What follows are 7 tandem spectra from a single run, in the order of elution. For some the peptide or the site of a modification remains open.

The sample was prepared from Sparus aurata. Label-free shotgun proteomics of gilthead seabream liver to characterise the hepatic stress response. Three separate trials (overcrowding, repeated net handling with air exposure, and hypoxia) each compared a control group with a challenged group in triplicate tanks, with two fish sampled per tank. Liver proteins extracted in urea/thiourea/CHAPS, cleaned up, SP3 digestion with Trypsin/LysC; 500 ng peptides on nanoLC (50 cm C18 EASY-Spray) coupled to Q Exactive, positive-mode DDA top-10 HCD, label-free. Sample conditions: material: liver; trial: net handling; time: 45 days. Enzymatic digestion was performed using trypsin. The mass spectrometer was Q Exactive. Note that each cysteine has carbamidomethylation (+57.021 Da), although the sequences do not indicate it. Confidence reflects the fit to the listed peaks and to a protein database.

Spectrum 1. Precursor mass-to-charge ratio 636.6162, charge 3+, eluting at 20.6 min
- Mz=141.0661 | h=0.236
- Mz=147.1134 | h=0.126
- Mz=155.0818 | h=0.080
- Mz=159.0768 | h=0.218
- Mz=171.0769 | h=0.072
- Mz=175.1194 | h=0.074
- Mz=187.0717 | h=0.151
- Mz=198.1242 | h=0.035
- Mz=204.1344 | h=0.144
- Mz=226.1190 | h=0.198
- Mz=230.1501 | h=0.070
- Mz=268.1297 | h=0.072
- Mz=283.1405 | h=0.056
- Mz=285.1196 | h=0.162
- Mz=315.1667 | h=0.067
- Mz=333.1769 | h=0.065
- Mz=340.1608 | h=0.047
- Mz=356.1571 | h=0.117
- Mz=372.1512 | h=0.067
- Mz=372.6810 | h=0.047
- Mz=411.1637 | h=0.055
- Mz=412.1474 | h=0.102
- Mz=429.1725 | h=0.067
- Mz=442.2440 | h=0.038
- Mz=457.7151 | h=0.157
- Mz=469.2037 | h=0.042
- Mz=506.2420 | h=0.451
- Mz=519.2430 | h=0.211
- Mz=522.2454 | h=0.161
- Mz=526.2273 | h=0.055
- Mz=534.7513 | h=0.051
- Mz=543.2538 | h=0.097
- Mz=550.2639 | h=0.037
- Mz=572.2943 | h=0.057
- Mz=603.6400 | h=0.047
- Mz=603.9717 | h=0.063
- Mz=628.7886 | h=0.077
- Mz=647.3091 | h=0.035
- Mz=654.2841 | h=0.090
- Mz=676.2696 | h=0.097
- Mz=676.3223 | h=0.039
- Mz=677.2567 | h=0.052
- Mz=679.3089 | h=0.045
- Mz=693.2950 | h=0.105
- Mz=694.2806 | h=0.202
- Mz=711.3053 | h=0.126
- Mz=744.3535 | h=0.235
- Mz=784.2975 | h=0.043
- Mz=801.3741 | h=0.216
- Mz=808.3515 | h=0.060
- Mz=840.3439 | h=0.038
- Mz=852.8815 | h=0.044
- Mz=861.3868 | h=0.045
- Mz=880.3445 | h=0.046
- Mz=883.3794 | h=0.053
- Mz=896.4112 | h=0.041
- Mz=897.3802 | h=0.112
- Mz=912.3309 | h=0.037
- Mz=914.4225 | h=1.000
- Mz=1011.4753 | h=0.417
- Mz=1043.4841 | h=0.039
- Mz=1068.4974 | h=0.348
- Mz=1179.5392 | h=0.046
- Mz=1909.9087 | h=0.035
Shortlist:
  GEP(ox)GNSGPQGPP(ox)GPQGEEGK | 65%
  GEPGNSGP(ox)QGPP(ox)GPQGEEGK | 5%
Observed mass: 1906.827 Da
Ions assigned for the leading candidate:
- Mz=141.0661 | h=0.236 | assignment=n/a
- Mz=147.1134 | h=0.126 | assignment=y1
- Mz=155.0818 | h=0.080 | assignment=internal GP
- Mz=159.0768 | h=0.218 | assignment=a2
- Mz=171.0769 | h=0.072 | assignment=internal P(ox)G
- Mz=175.1194 | h=0.074 | assignment=n/a
- Mz=187.0717 | h=0.151 | assignment=b2
- Mz=198.1242 | h=0.035 | assignment=internal PQ-CO
- Mz=204.1344 | h=0.144 | assignment=y2
- Mz=226.1190 | h=0.198 | assignment=internal PQ
- Mz=230.1501 | h=0.070 | assignment=n/a
- Mz=268.1297 | h=0.072 | assignment=internal GPP(ox)
- Mz=283.1405 | h=0.056 | assignment=internal GPQ
- Mz=285.1196 | h=0.162 | assignment=internal P(ox)GN
- Mz=315.1667 | h=0.067 | assignment=y3-H2O
- Mz=333.1769 | h=0.065 | assignment=y3
- Mz=340.1608 | h=0.047 | assignment=internal GPQG
- Mz=356.1571 | h=0.117 | assignment=internal NSGP
- Mz=372.1512 | h=0.067 | assignment=internal P(ox)GNS
- Mz=372.6810 | h=0.047 | assignment=y7^2
- Mz=411.1637 | h=0.055 | assignment=n/a
- Mz=412.1474 | h=0.102 | assignment=n/a
- Mz=429.1725 | h=0.067 | assignment=internal P(ox)GNSG
- Mz=442.2440 | h=0.038 | assignment=n/a
- Mz=457.7151 | h=0.157 | assignment=y9^2
- Mz=469.2037 | h=0.042 | assignment=n/a
- Mz=506.2420 | h=0.451 | assignment=y10^2
- Mz=519.2430 | h=0.211 | assignment=y5
- Mz=522.2454 | h=0.161 | assignment=n/a
- Mz=526.2273 | h=0.055 | assignment=internal P(ox)GNSGP
- Mz=534.7513 | h=0.051 | assignment=y11^2
- Mz=543.2538 | h=0.097 | assignment=n/a
- Mz=550.2639 | h=0.037 | assignment=internal PQGPP(ox)G
- Mz=572.2943 | h=0.057 | assignment=n/a
- Mz=603.6400 | h=0.047 | assignment=n/a
- Mz=603.9717 | h=0.063 | assignment=n/a
- Mz=628.7886 | h=0.077 | assignment=n/a
- Mz=647.3091 | h=0.035 | assignment=n/a
- Mz=654.2841 | h=0.090 | assignment=n/a
- Mz=676.2696 | h=0.097 | assignment=n/a
- Mz=676.3223 | h=0.039 | assignment=n/a
- Mz=677.2567 | h=0.052 | assignment=n/a
- Mz=679.3089 | h=0.045 | assignment=n/a
- Mz=693.2950 | h=0.105 | assignment=n/a
- Mz=694.2806 | h=0.202 | assignment=b8-H2O
- Mz=711.3053 | h=0.126 | assignment=n/a
- Mz=744.3535 | h=0.235 | assignment=y7
- Mz=784.2975 | h=0.043 | assignment=n/a
- Mz=801.3741 | h=0.216 | assignment=y8
- Mz=808.3515 | h=0.060 | assignment=n/a
- Mz=840.3439 | h=0.038 | assignment=b9
- Mz=852.8815 | h=0.044 | assignment=y18-NH3^2
- Mz=861.3868 | h=0.045 | assignment=y18^2
- Mz=880.3445 | h=0.046 | assignment=b10-NH3
- Mz=883.3794 | h=0.053 | assignment=n/a
- Mz=896.4112 | h=0.041 | assignment=y9-H2O
- Mz=897.3802 | h=0.112 | assignment=n/a
- Mz=912.3309 | h=0.037 | assignment=n/a
- Mz=914.4225 | h=1.000 | assignment=y9
- Mz=1011.4753 | h=0.417 | assignment=y10
- Mz=1043.4841 | h=0.039 | assignment=n/a
- Mz=1068.4974 | h=0.348 | assignment=y11
- Mz=1179.5392 | h=0.046 | assignment=y12-NH3
- Mz=1909.9087 | h=0.035 | assignment=n/a

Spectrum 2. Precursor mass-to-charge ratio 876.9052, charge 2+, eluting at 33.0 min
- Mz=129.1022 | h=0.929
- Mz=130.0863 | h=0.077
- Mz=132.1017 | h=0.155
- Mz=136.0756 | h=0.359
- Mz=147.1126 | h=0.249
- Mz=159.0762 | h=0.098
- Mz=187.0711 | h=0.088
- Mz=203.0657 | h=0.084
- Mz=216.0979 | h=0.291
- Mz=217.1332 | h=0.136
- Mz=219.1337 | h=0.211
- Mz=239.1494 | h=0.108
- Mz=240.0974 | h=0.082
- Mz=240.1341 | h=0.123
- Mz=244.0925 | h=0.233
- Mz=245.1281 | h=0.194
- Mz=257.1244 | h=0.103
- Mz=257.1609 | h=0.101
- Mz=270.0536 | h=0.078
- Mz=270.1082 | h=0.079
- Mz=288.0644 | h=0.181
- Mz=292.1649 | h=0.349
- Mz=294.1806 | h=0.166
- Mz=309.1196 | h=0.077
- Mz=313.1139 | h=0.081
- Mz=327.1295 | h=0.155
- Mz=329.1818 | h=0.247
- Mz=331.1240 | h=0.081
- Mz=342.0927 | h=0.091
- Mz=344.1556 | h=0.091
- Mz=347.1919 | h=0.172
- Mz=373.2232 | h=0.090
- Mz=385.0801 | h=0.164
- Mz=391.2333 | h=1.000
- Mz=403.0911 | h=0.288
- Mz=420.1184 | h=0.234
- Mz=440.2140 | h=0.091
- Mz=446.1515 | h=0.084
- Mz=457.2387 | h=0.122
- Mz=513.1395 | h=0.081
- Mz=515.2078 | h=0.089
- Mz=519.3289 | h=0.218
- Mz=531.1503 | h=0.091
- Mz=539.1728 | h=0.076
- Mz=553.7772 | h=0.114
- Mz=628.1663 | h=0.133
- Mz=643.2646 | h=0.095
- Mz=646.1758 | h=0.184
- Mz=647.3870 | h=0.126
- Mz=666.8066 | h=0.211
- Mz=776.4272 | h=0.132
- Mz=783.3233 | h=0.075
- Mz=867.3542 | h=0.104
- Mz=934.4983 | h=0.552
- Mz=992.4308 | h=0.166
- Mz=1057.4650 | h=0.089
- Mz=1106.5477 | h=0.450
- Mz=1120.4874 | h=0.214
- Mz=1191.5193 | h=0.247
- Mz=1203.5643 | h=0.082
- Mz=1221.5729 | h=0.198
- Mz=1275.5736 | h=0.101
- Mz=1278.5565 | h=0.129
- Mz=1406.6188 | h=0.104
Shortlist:
  GEYKPSGSADQASQQSL | 99%
Modifications: none; Theoretical neutral mass: 1751.7962 Da; Precursor error: -0.2 ppm; Observed mass: 1751.796 Da; Specificity: one end was not made by the enzyme; Stretches of unproven order: G1-E2, Y3-K4, P5-D10
Ions assigned:
- Mz=129.1022 | h=0.929 | assignment=n/a
- Mz=130.0863 | h=0.077 | assignment=n/a
- Mz=132.1017 | h=0.155 | assignment=y1
- Mz=136.0756 | h=0.359 | assignment=Y immonium
- Mz=147.1126 | h=0.249 | assignment=n/a
- Mz=159.0762 | h=0.098 | assignment=a2
- Mz=187.0711 | h=0.088 | assignment=b2
- Mz=203.0657 | h=0.084 | assignment=n/a
- Mz=216.0979 | h=0.291 | assignment=internal GSA
- Mz=217.1332 | h=0.136 | assignment=n/a
- Mz=219.1337 | h=0.211 | assignment=y2
- Mz=239.1494 | h=0.108 | assignment=n/a
- Mz=240.0974 | h=0.082 | assignment=n/a
- Mz=240.1341 | h=0.123 | assignment=n/a
- Mz=244.0925 | h=0.233 | assignment=n/a
- Mz=245.1281 | h=0.194 | assignment=n/a
- Mz=257.1244 | h=0.103 | assignment=n/a
- Mz=257.1609 | h=0.101 | assignment=n/a
- Mz=270.0536 | h=0.078 | assignment=n/a
- Mz=270.1082 | h=0.079 | assignment=n/a
- Mz=288.0644 | h=0.181 | assignment=n/a
- Mz=292.1649 | h=0.349 | assignment=n/a
- Mz=294.1806 | h=0.166 | assignment=n/a
- Mz=309.1196 | h=0.077 | assignment=n/a
- Mz=313.1139 | h=0.081 | assignment=n/a
- Mz=327.1295 | h=0.155 | assignment=n/a
- Mz=329.1818 | h=0.247 | assignment=y3-H2O
- Mz=331.1240 | h=0.081 | assignment=internal GSAD
- Mz=342.0927 | h=0.091 | assignment=n/a
- Mz=344.1556 | h=0.091 | assignment=internal SQQ
- Mz=347.1919 | h=0.172 | assignment=y3
- Mz=373.2232 | h=0.090 | assignment=n/a
- Mz=385.0801 | h=0.164 | assignment=n/a
- Mz=391.2333 | h=1.000 | assignment=n/a
- Mz=403.0911 | h=0.288 | assignment=n/a
- Mz=420.1184 | h=0.234 | assignment=n/a
- Mz=440.2140 | h=0.091 | assignment=n/a
- Mz=446.1515 | h=0.084 | assignment=n/a
- Mz=457.2387 | h=0.122 | assignment=y4-H2O
- Mz=513.1395 | h=0.081 | assignment=n/a
- Mz=515.2078 | h=0.089 | assignment=internal PSGSAD
- Mz=519.3289 | h=0.218 | assignment=n/a
- Mz=531.1503 | h=0.091 | assignment=n/a
- Mz=539.1728 | h=0.076 | assignment=n/a
- Mz=553.7772 | h=0.114 | assignment=n/a
- Mz=628.1663 | h=0.133 | assignment=n/a
- Mz=643.2646 | h=0.095 | assignment=n/a
- Mz=646.1758 | h=0.184 | assignment=n/a
- Mz=647.3870 | h=0.126 | assignment=n/a
- Mz=666.8066 | h=0.211 | assignment=n/a
- Mz=776.4272 | h=0.132 | assignment=n/a
- Mz=783.3233 | h=0.075 | assignment=n/a
- Mz=867.3542 | h=0.104 | assignment=n/a
- Mz=934.4983 | h=0.552 | assignment=n/a
- Mz=992.4308 | h=0.166 | assignment=b10
- Mz=1057.4650 | h=0.089 | assignment=n/a
- Mz=1106.5477 | h=0.450 | assignment=n/a
- Mz=1120.4874 | h=0.214 | assignment=b11
- Mz=1191.5193 | h=0.247 | assignment=b12
- Mz=1203.5643 | h=0.082 | assignment=n/a
- Mz=1221.5729 | h=0.198 | assignment=n/a
- Mz=1275.5736 | h=0.101 | assignment=y13
- Mz=1278.5565 | h=0.129 | assignment=b13
- Mz=1406.6188 | h=0.104 | assignment=b14

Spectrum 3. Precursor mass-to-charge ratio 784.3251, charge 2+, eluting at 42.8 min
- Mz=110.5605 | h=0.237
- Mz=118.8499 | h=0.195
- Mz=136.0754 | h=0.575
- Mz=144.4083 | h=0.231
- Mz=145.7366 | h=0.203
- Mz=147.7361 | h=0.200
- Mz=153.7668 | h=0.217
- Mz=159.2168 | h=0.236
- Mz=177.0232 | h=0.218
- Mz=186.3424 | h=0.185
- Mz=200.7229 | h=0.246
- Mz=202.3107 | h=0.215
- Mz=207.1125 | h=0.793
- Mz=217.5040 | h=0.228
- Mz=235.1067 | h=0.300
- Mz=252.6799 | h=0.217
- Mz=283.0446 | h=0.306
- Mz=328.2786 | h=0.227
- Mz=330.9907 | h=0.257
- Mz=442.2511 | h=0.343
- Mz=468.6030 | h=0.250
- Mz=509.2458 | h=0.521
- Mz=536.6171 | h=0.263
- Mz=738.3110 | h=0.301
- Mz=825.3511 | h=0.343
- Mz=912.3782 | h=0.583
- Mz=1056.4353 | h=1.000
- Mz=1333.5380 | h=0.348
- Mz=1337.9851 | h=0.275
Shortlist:
  SFGGYGSSSNN(deam)GGYGR | 90%
Modifications: deamidation on N11; Theoretical neutral mass: 1566.6335 Da; Precursor error: +1.4 ppm; Observed mass: 1566.636 Da; Stretches of unproven order: S1-F2, G3-Y5, G6-S7, N10-N11, G12-R16
Ions assigned:
- Mz=110.5605 | h=0.237 | assignment=n/a
- Mz=118.8499 | h=0.195 | assignment=n/a
- Mz=136.0754 | h=0.575 | assignment=Y immonium
- Mz=144.4083 | h=0.231 | assignment=n/a
- Mz=145.7366 | h=0.203 | assignment=n/a
- Mz=147.7361 | h=0.200 | assignment=n/a
- Mz=153.7668 | h=0.217 | assignment=n/a
- Mz=159.2168 | h=0.236 | assignment=n/a
- Mz=177.0232 | h=0.218 | assignment=n/a
- Mz=186.3424 | h=0.185 | assignment=n/a
- Mz=200.7229 | h=0.246 | assignment=n/a
- Mz=202.3107 | h=0.215 | assignment=n/a
- Mz=207.1125 | h=0.793 | assignment=a2
- Mz=217.5040 | h=0.228 | assignment=n/a
- Mz=235.1067 | h=0.300 | assignment=b2
- Mz=252.6799 | h=0.217 | assignment=n/a
- Mz=283.0446 | h=0.306 | assignment=n/a
- Mz=328.2786 | h=0.227 | assignment=n/a
- Mz=330.9907 | h=0.257 | assignment=n/a
- Mz=442.2511 | h=0.343 | assignment=n/a
- Mz=468.6030 | h=0.250 | assignment=n/a
- Mz=509.2458 | h=0.521 | assignment=y5
- Mz=536.6171 | h=0.263 | assignment=n/a
- Mz=738.3110 | h=0.301 | assignment=y7
- Mz=825.3511 | h=0.343 | assignment=y8
- Mz=912.3782 | h=0.583 | assignment=y9
- Mz=1056.4353 | h=1.000 | assignment=y11
- Mz=1333.5380 | h=0.348 | assignment=y14
- Mz=1337.9851 | h=0.275 | assignment=n/a

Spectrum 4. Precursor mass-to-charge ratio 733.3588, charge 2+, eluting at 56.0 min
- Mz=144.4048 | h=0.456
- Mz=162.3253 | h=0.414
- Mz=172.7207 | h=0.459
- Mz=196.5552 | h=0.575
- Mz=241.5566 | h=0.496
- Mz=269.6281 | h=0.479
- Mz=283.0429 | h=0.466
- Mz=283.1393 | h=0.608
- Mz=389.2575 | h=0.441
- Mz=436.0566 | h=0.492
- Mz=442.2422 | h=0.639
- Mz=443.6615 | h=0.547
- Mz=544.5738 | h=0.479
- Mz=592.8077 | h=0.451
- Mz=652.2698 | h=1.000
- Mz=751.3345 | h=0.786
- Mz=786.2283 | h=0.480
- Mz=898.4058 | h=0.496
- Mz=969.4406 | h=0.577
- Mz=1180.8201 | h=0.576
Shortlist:
  PGQTLAFVGSSGCGK | 90%
Modifications: only the fixed ones; Theoretical neutral mass: 1464.7031 Da; Precursor error: -0.0 ppm; Observed mass: 1464.703 Da; Stretches of unproven order: P1-Q3, T4-L5, G9-K15
Ions assigned:
- Mz=144.4048 | h=0.456 | assignment=n/a
- Mz=162.3253 | h=0.414 | assignment=n/a
- Mz=172.7207 | h=0.459 | assignment=n/a
- Mz=196.5552 | h=0.575 | assignment=n/a
- Mz=241.5566 | h=0.496 | assignment=n/a
- Mz=269.6281 | h=0.479 | assignment=n/a
- Mz=283.0429 | h=0.466 | assignment=n/a
- Mz=283.1393 | h=0.608 | assignment=b3
- Mz=389.2575 | h=0.441 | assignment=n/a
- Mz=436.0566 | h=0.492 | assignment=n/a
- Mz=442.2422 | h=0.639 | assignment=n/a
- Mz=443.6615 | h=0.547 | assignment=n/a
- Mz=544.5738 | h=0.479 | assignment=n/a
- Mz=592.8077 | h=0.451 | assignment=n/a
- Mz=652.2698 | h=1.000 | assignment=y7
- Mz=751.3345 | h=0.786 | assignment=y8
- Mz=786.2283 | h=0.480 | assignment=n/a
- Mz=898.4058 | h=0.496 | assignment=y9
- Mz=969.4406 | h=0.577 | assignment=y10
- Mz=1180.8201 | h=0.576 | assignment=n/a

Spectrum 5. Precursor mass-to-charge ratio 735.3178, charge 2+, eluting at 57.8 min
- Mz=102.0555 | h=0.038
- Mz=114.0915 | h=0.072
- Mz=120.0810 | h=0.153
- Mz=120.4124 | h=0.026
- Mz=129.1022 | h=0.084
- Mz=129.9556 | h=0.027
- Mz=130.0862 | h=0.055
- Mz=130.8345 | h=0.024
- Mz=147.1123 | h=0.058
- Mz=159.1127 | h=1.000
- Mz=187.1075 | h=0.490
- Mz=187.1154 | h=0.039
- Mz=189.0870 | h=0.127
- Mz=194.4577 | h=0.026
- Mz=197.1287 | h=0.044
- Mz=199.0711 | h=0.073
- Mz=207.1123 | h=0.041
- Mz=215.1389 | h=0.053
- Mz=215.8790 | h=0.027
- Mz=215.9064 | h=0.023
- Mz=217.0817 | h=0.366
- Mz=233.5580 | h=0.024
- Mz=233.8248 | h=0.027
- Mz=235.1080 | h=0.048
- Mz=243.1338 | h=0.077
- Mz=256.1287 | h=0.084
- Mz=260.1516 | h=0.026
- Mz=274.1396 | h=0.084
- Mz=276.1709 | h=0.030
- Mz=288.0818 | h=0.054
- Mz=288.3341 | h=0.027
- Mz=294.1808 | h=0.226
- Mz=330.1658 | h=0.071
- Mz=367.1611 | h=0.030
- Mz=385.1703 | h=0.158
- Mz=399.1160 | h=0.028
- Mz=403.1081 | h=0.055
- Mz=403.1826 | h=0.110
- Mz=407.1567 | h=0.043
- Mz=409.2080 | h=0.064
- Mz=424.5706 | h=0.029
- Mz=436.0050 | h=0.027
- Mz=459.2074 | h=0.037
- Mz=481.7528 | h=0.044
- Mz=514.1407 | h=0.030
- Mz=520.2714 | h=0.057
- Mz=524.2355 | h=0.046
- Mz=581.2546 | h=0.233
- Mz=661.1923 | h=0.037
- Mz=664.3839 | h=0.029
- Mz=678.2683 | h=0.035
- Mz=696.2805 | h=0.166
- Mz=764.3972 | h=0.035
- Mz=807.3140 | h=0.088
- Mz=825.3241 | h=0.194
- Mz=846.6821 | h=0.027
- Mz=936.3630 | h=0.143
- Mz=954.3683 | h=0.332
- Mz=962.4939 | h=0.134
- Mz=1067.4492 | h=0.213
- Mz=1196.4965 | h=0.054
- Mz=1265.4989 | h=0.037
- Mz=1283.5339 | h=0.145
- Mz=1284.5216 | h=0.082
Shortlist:
  SVSEIEEN(deam)GDDFK | 99%
Modifications: deamidation on N8; Theoretical neutral mass: 1468.6205 Da; Precursor error: +0.3 ppm; Observed mass: 1468.621 Da; Stretches of unproven order: S1-V2
Ions assigned:
- Mz=102.0555 | h=0.038 | assignment=E immonium
- Mz=114.0915 | h=0.072 | assignment=n/a
- Mz=120.0810 | h=0.153 | assignment=F immonium
- Mz=120.4124 | h=0.026 | assignment=n/a
- Mz=129.1022 | h=0.084 | assignment=y1-H2O
- Mz=129.9556 | h=0.027 | assignment=n/a
- Mz=130.0862 | h=0.055 | assignment=y1-NH3
- Mz=130.8345 | h=0.024 | assignment=n/a
- Mz=147.1123 | h=0.058 | assignment=y1
- Mz=159.1127 | h=1.000 | assignment=a2
- Mz=187.1075 | h=0.490 | assignment=b2
- Mz=187.1154 | h=0.039 | assignment=n/a
- Mz=189.0870 | h=0.127 | assignment=internal SE-CO
- Mz=194.4577 | h=0.026 | assignment=n/a
- Mz=197.1287 | h=0.044 | assignment=n/a
- Mz=199.0711 | h=0.073 | assignment=internal SE-H2O
- Mz=207.1123 | h=0.041 | assignment=n/a
- Mz=215.1389 | h=0.053 | assignment=internal EI-CO
- Mz=215.8790 | h=0.027 | assignment=n/a
- Mz=215.9064 | h=0.023 | assignment=n/a
- Mz=217.0817 | h=0.366 | assignment=internal SE
- Mz=233.5580 | h=0.024 | assignment=n/a
- Mz=233.8248 | h=0.027 | assignment=n/a
- Mz=235.1080 | h=0.048 | assignment=n/a
- Mz=243.1338 | h=0.077 | assignment=internal EI
- Mz=256.1287 | h=0.084 | assignment=b3-H2O
- Mz=260.1516 | h=0.026 | assignment=n/a
- Mz=274.1396 | h=0.084 | assignment=b3
- Mz=276.1709 | h=0.030 | assignment=y2-H2O
- Mz=288.0818 | h=0.054 | assignment=internal N(deam)GD
- Mz=288.3341 | h=0.027 | assignment=n/a
- Mz=294.1808 | h=0.226 | assignment=y2
- Mz=330.1658 | h=0.071 | assignment=internal SEI
- Mz=367.1611 | h=0.030 | assignment=n/a
- Mz=385.1703 | h=0.158 | assignment=b4-H2O
- Mz=399.1160 | h=0.028 | assignment=n/a
- Mz=403.1081 | h=0.055 | assignment=internal N(deam)GDD
- Mz=403.1826 | h=0.110 | assignment=b4
- Mz=407.1567 | h=0.043 | assignment=n/a
- Mz=409.2080 | h=0.064 | assignment=y3
- Mz=424.5706 | h=0.029 | assignment=n/a
- Mz=436.0050 | h=0.027 | assignment=n/a
- Mz=459.2074 | h=0.037 | assignment=internal SEIE
- Mz=481.7528 | h=0.044 | assignment=n/a
- Mz=514.1407 | h=0.030 | assignment=n/a
- Mz=520.2714 | h=0.057 | assignment=n/a
- Mz=524.2355 | h=0.046 | assignment=y4
- Mz=581.2546 | h=0.233 | assignment=y5
- Mz=661.1923 | h=0.037 | assignment=n/a
- Mz=664.3839 | h=0.029 | assignment=n/a
- Mz=678.2683 | h=0.035 | assignment=y6-H2O
- Mz=696.2805 | h=0.166 | assignment=y6
- Mz=764.3972 | h=0.035 | assignment=n/a
- Mz=807.3140 | h=0.088 | assignment=y7-H2O
- Mz=825.3241 | h=0.194 | assignment=y7
- Mz=846.6821 | h=0.027 | assignment=n/a
- Mz=936.3630 | h=0.143 | assignment=y8-H2O
- Mz=954.3683 | h=0.332 | assignment=y8
- Mz=962.4939 | h=0.134 | assignment=n/a
- Mz=1067.4492 | h=0.213 | assignment=y9
- Mz=1196.4965 | h=0.054 | assignment=y10
- Mz=1265.4989 | h=0.037 | assignment=n/a
- Mz=1283.5339 | h=0.145 | assignment=y11
- Mz=1284.5216 | h=0.082 | assignment=n/a

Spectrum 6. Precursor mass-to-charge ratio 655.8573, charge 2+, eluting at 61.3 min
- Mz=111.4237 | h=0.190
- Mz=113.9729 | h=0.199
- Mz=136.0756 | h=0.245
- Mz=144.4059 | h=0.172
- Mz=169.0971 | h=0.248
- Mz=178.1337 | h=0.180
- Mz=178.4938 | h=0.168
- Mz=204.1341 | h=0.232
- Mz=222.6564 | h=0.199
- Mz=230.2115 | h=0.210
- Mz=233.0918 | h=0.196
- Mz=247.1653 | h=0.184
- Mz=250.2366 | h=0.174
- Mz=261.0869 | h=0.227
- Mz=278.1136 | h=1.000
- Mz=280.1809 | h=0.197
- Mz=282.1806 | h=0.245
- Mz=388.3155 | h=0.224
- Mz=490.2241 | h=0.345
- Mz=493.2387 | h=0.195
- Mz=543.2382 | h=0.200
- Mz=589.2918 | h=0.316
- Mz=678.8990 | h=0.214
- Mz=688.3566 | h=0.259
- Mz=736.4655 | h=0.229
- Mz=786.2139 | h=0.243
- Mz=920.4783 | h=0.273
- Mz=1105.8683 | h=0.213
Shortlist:
  NNPAILVVGNN(deam)GK | 75%
Observed mass: 1309.700 Da
Ions assigned:
- Mz=111.4237 | h=0.190 | assignment=n/a
- Mz=113.9729 | h=0.199 | assignment=n/a
- Mz=136.0756 | h=0.245 | assignment=n/a
- Mz=144.4059 | h=0.172 | assignment=n/a
- Mz=169.0971 | h=0.248 | assignment=n/a
- Mz=178.1337 | h=0.180 | assignment=n/a
- Mz=178.4938 | h=0.168 | assignment=n/a
- Mz=204.1341 | h=0.232 | assignment=y2
- Mz=222.6564 | h=0.199 | assignment=n/a
- Mz=230.2115 | h=0.210 | assignment=n/a
- Mz=233.0918 | h=0.196 | assignment=n/a
- Mz=247.1653 | h=0.184 | assignment=n/a
- Mz=250.2366 | h=0.174 | assignment=n/a
- Mz=261.0869 | h=0.227 | assignment=n/a
- Mz=278.1136 | h=1.000 | assignment=n/a
- Mz=280.1809 | h=0.197 | assignment=n/a
- Mz=282.1806 | h=0.245 | assignment=n/a
- Mz=388.3155 | h=0.224 | assignment=n/a
- Mz=490.2241 | h=0.345 | assignment=y5
- Mz=493.2387 | h=0.195 | assignment=b5-NH3
- Mz=543.2382 | h=0.200 | assignment=n/a
- Mz=589.2918 | h=0.316 | assignment=y6
- Mz=678.8990 | h=0.214 | assignment=n/a
- Mz=688.3566 | h=0.259 | assignment=y7
- Mz=736.4655 | h=0.229 | assignment=n/a
- Mz=786.2139 | h=0.243 | assignment=n/a
- Mz=920.4783 | h=0.273 | assignment=n/a
- Mz=1105.8683 | h=0.213 | assignment=n/a

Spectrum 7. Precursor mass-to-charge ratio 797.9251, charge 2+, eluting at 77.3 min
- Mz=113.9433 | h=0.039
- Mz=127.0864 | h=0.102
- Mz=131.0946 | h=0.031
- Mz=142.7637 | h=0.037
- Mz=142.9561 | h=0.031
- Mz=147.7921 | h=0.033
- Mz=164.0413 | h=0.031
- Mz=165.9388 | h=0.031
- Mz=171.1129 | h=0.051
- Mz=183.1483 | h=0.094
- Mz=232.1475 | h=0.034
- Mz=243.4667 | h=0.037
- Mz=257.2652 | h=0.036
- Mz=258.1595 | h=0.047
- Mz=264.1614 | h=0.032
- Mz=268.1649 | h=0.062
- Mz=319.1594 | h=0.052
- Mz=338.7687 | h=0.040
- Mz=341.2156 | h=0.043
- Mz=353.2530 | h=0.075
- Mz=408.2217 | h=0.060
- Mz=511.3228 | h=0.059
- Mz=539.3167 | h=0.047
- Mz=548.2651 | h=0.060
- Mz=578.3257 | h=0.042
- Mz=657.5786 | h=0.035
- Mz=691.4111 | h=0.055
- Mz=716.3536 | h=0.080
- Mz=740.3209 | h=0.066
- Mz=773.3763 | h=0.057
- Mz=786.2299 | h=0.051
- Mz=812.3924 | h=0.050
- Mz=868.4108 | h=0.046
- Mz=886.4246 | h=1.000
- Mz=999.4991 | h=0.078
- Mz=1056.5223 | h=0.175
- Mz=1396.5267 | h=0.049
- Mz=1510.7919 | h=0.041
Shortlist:
  GLTGPIGLP(ox)GPAGATGDK | 40%
Observed mass: 1593.836 Da
Ions assigned:
- Mz=113.9433 | h=0.039 | assignment=n/a
- Mz=127.0864 | h=0.102 | assignment=n/a
- Mz=131.0946 | h=0.031 | assignment=n/a
- Mz=142.7637 | h=0.037 | assignment=n/a
- Mz=142.9561 | h=0.031 | assignment=n/a
- Mz=147.7921 | h=0.033 | assignment=n/a
- Mz=164.0413 | h=0.031 | assignment=n/a
- Mz=165.9388 | h=0.031 | assignment=n/a
- Mz=171.1129 | h=0.051 | assignment=b2
- Mz=183.1483 | h=0.094 | assignment=n/a
- Mz=232.1475 | h=0.034 | assignment=n/a
- Mz=243.4667 | h=0.037 | assignment=n/a
- Mz=257.2652 | h=0.036 | assignment=n/a
- Mz=258.1595 | h=0.047 | assignment=n/a
- Mz=264.1614 | h=0.032 | assignment=n/a
- Mz=268.1649 | h=0.062 | assignment=internal GPI
- Mz=319.1594 | h=0.052 | assignment=y3
- Mz=338.7687 | h=0.040 | assignment=n/a
- Mz=341.2156 | h=0.043 | assignment=n/a
- Mz=353.2530 | h=0.075 | assignment=n/a
- Mz=408.2217 | h=0.060 | assignment=b5-H2O
- Mz=511.3228 | h=0.059 | assignment=a6
- Mz=539.3167 | h=0.047 | assignment=b6
- Mz=548.2651 | h=0.060 | assignment=y6
- Mz=578.3257 | h=0.042 | assignment=b7-H2O
- Mz=657.5786 | h=0.035 | assignment=n/a
- Mz=691.4111 | h=0.055 | assignment=b8-H2O
- Mz=716.3536 | h=0.080 | assignment=y8
- Mz=740.3209 | h=0.066 | assignment=n/a
- Mz=773.3763 | h=0.057 | assignment=y9
- Mz=786.2299 | h=0.051 | assignment=n/a
- Mz=812.3924 | h=0.050 | assignment=n/a
- Mz=868.4108 | h=0.046 | assignment=y10-H2O
- Mz=886.4246 | h=1.000 | assignment=y10
- Mz=999.4991 | h=0.078 | assignment=y11
- Mz=1056.5223 | h=0.175 | assignment=y12
- Mz=1396.5267 | h=0.049 | assignment=n/a
- Mz=1510.7919 | h=0.041 | assignment=n/a